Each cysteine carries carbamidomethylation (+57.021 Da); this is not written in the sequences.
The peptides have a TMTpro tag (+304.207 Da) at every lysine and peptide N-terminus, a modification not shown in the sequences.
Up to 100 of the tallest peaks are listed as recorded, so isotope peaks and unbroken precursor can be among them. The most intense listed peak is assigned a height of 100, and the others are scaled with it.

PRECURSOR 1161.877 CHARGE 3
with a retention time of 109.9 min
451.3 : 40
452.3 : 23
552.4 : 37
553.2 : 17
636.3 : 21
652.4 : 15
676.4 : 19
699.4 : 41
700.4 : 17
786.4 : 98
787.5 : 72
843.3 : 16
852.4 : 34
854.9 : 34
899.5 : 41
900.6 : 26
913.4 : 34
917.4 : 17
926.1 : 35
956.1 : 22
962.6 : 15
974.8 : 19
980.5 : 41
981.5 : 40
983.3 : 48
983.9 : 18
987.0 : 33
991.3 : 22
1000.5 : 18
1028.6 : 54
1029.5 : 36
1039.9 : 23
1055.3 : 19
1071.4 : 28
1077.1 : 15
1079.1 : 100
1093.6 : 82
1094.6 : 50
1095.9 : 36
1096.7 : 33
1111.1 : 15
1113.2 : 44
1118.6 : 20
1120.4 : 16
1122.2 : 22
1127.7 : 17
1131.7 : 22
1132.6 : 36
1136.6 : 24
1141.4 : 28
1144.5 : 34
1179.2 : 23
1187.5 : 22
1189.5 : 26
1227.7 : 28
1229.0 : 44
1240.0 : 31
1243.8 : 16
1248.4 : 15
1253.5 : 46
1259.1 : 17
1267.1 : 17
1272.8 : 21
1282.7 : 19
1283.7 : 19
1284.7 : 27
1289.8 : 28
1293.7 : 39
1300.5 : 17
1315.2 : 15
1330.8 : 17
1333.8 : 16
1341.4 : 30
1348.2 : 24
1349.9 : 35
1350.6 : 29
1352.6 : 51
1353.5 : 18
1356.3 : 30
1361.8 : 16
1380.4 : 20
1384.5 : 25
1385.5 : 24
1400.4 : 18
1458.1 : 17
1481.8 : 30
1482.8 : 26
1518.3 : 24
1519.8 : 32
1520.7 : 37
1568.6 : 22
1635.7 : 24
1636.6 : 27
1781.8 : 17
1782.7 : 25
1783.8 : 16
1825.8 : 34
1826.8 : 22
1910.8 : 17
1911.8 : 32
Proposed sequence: no confident match
Neutral mass: 3482.609 Da

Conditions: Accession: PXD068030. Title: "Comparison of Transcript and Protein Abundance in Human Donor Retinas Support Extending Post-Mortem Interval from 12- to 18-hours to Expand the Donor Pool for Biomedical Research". Species of origin: Homo sapiens. The sample: material: retina (macular punch inferior to fovea); mixed in multiplex: post-mortem interval 12 h and 18 h, 7 donors; fraction: high pH fraction 25% acetonitrile. Proteolysis was carried out with trypsin. Spectra were recorded on Orbitrap Eclipse using CID fragmentation. Low-resolution MS/MS; allow 0.5 m/z on fragment masses.